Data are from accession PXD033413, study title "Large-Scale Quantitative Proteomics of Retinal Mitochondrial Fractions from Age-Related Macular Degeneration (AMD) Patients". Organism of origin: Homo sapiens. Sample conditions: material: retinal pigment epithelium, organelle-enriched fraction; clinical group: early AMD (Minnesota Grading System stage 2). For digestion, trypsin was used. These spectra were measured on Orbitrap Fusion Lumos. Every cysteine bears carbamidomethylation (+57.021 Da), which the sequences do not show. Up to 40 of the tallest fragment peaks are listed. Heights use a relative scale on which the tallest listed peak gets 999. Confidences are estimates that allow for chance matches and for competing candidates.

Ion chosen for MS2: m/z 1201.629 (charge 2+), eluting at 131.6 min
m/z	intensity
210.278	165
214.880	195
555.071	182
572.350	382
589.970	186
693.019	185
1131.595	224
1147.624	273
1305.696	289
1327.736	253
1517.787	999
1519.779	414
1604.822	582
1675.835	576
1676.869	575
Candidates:
1. LSAPSSLAASPDGTLYIADLGNIR [90%]
Share of listed intensity explained: 57%; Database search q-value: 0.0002; Protein: Teneurin-3 (TENM3, Q9P273); Position in protein: 1471-1494; Organism: Homo sapiens; Precursor neutral mass: 2401.243 Da
Annotated peaks:
ion	m/z
y5	572.350
y10	1147.624
y12	1305.696
y14	1517.787
y15	1604.822
y16	1675.835